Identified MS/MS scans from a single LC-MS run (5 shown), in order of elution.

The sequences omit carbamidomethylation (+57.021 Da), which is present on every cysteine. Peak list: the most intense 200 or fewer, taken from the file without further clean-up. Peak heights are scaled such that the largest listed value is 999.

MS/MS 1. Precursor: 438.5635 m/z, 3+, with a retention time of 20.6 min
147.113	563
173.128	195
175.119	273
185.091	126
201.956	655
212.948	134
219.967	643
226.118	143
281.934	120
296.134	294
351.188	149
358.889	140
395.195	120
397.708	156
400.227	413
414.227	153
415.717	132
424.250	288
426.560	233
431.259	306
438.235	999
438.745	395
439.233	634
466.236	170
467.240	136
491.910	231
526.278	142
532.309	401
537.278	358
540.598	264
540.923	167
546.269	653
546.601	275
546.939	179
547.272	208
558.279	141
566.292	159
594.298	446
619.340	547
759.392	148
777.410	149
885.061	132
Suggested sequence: TGHVAAGTSTNGLK (prob. 99%)
Calculated mass: 1312.6735 Da
Protein: N(4)-(Beta-N-acetylglucosaminyl)-L-asparaginase (Aga, G3HGM6)
Order taken from the database: T1-H3, V4-A5, N11-L13
Peak assignments:
| m/z | ion |
|---|---|
| 147.113 | y1 +K |
| 431.259 | y4 +NGL |
| 532.309 | y5 +T |
| 619.340 | y6 +S |
| 777.410 | y8 +GT |
| 296.134 | b3 +TGH |
| 466.236 | b5 +VA |
| 537.278 | b6 +A |
| 594.298 | b7 +G |
| 759.392 | y8-H2O |
| 415.717 | y9-H2O++ |

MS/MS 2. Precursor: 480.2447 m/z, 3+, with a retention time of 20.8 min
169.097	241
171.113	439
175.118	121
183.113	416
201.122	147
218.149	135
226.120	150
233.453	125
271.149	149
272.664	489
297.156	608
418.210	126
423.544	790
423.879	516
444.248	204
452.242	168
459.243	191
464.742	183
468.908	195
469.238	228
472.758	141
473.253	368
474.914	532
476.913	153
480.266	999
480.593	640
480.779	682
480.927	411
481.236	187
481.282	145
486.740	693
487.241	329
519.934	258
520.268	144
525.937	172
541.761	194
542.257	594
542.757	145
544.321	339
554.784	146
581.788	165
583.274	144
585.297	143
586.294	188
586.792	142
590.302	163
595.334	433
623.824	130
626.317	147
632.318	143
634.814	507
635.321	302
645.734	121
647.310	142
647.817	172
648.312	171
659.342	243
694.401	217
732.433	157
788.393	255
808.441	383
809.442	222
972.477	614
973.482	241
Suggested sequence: VAPAQPSEDGPSRK (prob. 90%)
Calculated mass: 1437.7212 Da
Protein: Eukaryotic translation initiation factor 4B (Eif4b, G3IH96)
Order taken from the database: V1-A2, A4-Q5, P6-S7, G10-K14
Peak assignments:
| m/z | ion |
|---|---|
| 544.321 | y5 |
| 272.664 | y5++ |
| 659.342 | y6 +D |
| 788.393 | y7 +E |
| 972.477 | y9 +PS |
| 486.740 | y9++ |
| 586.294 | y11++ +AQ |
| 634.814 | y12++ +P |
| 423.544 | y12+++ |
| 171.113 | b2 +VA |
| 541.761 | y10-H2O++ |
| 542.257 | y10-NH3++ |
| 297.156 | PAQ internal |
| 423.879 | y12+++ 13C |
| 487.241 | y9++ 13C |
| 542.757 | y10-NH3++ 13C |
| 586.792 | y11++ 13C |
| 635.321 | y12++ 13C |
| 973.482 | y9 13C |

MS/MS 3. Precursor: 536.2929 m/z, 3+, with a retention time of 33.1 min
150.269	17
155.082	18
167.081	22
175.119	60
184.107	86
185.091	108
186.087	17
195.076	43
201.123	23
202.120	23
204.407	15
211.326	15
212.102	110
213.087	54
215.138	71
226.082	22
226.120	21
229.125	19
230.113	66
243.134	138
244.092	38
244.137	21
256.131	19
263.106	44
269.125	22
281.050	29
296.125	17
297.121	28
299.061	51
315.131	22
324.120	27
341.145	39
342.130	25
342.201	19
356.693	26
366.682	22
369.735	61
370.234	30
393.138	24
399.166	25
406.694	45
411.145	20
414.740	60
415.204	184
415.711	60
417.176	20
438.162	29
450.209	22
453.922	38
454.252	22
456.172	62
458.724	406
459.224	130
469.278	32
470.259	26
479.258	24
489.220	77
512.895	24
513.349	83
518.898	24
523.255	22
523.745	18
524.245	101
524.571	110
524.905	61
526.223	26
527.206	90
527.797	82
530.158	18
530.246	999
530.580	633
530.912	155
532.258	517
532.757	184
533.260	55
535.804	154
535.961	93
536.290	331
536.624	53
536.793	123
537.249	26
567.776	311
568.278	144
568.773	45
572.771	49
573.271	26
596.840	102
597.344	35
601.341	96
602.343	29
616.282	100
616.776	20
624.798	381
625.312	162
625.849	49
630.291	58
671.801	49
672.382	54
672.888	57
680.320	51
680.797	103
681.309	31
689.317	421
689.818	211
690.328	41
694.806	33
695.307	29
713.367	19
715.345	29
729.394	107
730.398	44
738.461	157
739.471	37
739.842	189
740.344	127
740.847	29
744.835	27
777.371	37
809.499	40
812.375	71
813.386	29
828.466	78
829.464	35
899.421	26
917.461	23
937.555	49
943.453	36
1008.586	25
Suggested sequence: GATQGPSAGAAPQPIKR (prob. 90%)
Calculated mass: 1605.8587 Da
Order taken from the database: G1-T3, Q4-G5, P6-S7, G9-A10, P12-Q13, P14-K16
Peak assignments:
| m/z | ion |
|---|---|
| 175.119 | y1 +R |
| 513.349 | y4 +PIK |
| 738.461 | y6 +PQ |
| 369.735 | y6++ |
| 809.499 | y7 +A |
| 937.555 | y9 +GA |
| 469.278 | y9++ |
| 1008.586 | y10 +A |
| 596.840 | y12++ +PS |
| 230.113 | b3 +GAT |
| 212.102 | b3-H2O |
| 341.145 | b4-NH3 |
| 202.120 | a3 |
| 536.290 | p+++ |
| 370.234 | y6++ 13C |
| 536.624 | p+++ 13C |
| 597.344 | y12++ 13C |

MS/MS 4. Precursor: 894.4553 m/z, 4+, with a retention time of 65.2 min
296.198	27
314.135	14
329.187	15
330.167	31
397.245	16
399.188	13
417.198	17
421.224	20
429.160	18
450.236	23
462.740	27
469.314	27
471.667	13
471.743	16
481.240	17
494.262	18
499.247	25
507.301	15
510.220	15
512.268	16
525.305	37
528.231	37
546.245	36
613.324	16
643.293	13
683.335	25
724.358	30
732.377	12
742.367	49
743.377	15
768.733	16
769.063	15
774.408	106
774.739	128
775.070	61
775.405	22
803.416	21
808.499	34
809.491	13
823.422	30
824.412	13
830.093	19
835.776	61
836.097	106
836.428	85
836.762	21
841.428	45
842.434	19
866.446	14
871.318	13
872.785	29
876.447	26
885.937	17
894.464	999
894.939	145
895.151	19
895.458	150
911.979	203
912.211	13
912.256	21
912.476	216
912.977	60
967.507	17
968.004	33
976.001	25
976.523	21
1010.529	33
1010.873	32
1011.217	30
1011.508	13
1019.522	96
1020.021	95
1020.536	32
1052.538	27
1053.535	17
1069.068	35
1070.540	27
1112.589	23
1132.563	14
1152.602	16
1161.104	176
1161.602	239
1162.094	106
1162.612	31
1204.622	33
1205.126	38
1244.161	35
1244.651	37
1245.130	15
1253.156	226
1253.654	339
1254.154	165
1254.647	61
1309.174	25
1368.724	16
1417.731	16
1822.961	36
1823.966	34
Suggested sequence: TEVSEPVVTQPSPSVSQPSASQSEEKAPELPKPK (prob. 90%)
Calculated mass: 3573.8050 Da
Protein: AN1-type zinc finger protein 5 (Zfand5, G3IGW8)
Order taken from the database: T1-V3, T9-Q10, P18-A27, P28-L30, P31-K34
Peak assignments:
| m/z | ion |
|---|---|
| 469.314 | y4 |
| 808.499 | y7 +PEL |
| 1822.961 | y17 |
| 911.979 | y17++ |
| 976.001 | y18++ +Q |
| 1019.522 | y19++ +S |
| 1069.068 | y20++ +V |
| 1112.589 | y21++ +S |
| 1161.104 | y22++ +P |
| 774.408 | y22+++ |
| 1204.622 | y23++ +S |
| 803.416 | y23+++ |
| 1253.156 | y24++ +P |
| 835.776 | y24+++ |
| 1010.529 | y29+++ |
| 330.167 | b3 +TEV |
| 417.198 | b4 +S |
| 546.245 | b5 +E |
| 643.293 | b6 +P |
| 742.367 | b7 +V |
| 841.428 | b8 +V |
| 1070.540 | b10 +TQ |
| 732.377 | y13-NH3++ |
| 967.507 | y18-NH3++ |
| 1152.602 | y22-NH3++ |
| 1244.161 | y24-H2O++ |
| 399.188 | b4-H2O |
| 528.231 | b5-H2O |
| 724.358 | b7-H2O |
| 823.422 | b8-H2O |
| 1052.538 | b10-H2O |
| 894.464 | p++++ |
| 296.198 | PVV internal |
| 314.135 | SEP internal |
| 397.245 | PVVT internal |
| 525.305 | PVVTQ internal |
| 774.739 | y22+++ 13C |
| 775.070 | y22+++ 13C2 |
| 775.405 | y22+++ 13C3 |
| 842.434 | b8 13C |
| 912.476 | y17++ 13C |
| 912.977 | y17++ 13C2 |
| 968.004 | y18-NH3++ 13C |
| 1020.021 | y19++ 13C |
| 1053.535 | b10-H2O 13C |
| 1161.602 | y22++ 13C |
| 1162.094 | y22++ 13C2 |
| 1205.126 | y23++ 13C |
| 1253.654 | y24++ 13C |
| 1254.154 | y24++ 13C2 |
| 1254.647 | y24++ 13C3 |
| 1823.966 | y17 13C |

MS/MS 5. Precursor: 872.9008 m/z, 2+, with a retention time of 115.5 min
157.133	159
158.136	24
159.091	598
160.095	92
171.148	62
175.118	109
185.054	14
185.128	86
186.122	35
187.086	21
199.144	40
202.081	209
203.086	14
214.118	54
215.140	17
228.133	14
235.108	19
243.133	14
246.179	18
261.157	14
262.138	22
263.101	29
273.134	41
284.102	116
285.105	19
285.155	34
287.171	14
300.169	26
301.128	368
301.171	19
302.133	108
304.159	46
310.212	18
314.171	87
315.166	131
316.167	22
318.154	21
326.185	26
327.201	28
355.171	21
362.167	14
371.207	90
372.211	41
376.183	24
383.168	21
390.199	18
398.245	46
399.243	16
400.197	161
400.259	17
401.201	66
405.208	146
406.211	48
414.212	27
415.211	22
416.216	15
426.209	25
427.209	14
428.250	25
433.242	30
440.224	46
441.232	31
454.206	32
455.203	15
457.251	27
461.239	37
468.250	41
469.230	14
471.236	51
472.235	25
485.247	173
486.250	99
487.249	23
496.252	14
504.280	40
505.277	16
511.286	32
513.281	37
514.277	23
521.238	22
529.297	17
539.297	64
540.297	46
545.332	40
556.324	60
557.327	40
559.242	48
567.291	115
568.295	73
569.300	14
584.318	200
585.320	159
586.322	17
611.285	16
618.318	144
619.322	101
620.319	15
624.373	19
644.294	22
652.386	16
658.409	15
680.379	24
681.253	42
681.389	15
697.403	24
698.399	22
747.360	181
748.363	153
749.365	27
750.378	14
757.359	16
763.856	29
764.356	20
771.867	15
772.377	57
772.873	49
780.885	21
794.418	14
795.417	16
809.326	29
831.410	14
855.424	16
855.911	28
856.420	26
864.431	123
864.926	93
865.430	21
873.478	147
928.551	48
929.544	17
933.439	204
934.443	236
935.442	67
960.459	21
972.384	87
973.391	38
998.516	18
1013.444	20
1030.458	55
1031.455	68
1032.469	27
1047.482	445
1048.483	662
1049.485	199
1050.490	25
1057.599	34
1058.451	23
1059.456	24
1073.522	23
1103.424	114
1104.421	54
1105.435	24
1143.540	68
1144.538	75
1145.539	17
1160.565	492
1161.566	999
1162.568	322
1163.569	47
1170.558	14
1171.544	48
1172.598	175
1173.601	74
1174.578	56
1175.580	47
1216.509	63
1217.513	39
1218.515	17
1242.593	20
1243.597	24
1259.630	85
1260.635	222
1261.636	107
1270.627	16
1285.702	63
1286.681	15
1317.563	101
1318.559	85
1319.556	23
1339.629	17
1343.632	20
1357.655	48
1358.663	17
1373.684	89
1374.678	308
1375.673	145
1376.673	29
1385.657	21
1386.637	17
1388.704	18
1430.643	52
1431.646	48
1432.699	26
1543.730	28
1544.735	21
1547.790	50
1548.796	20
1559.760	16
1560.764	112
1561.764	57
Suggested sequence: SNILTLMYQCMQDK (prob. 90%)
Calculated mass: 1743.7994 Da
Order taken from the database: S1-N2, Q9-C10, D13-K14
Peak assignments:
| m/z | ion |
|---|---|
| 262.138 | y2 +DK |
| 390.199 | y3 +Q |
| 521.238 | y4 +M |
| 809.326 | y6 +QC |
| 972.384 | y7 +Y |
| 1103.424 | y8 +M |
| 1216.509 | y9 +L |
| 1317.563 | y10 +T |
| 1430.643 | y11 +L |
| 1543.730 | y12 +I |
| 202.081 | b2 +SN |
| 315.166 | b3 +I |
| 428.250 | b4 +L |
| 529.297 | b5 +T |
| 763.856 | y12-NH3++ |
| 185.054 | b2-NH3 |
| 511.286 | b5-H2O |
| 624.373 | b6-H2O |
| 287.171 | a3 |
| 203.086 | b2 13C |
| 316.167 | b3 13C |
| 764.356 | y12-NH3++ 13C |
| 973.391 | y7 13C |
| 1104.421 | y8 13C |
| 1217.513 | y9 13C |
| 1218.515 | y9 13C2 |
| 1318.559 | y10 13C |
| 1319.556 | y10 13C2 |
| 1431.646 | y11 13C |
| 1544.735 | y12 13C |
Another precursor seems to contribute: AIWNVINWENVTER, 2+, precursor 872.44. Ions: y1 175.118, b2 185.128, y2 304.159, b3 371.207, y3 405.208, b4 485.247, y4 504.280, b5 584.318, y5 618.318, b6 697.403, y6 747.360, y7 933.439, y8 1047.482, y9 1160.565, y10 1259.630, y11 1373.684, y12 1559.760

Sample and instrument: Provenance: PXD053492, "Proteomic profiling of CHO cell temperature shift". Source species: Cricetulus griseus. Sample conditions: strain: CHO-K1 (monoclonal antibody producing); material: cells; medium: SFM-II; treatment: temperature shift to 31 °C. Protein cleavage by trypsin. MS/MS on Orbitrap Eclipse, fragmentation by HCD.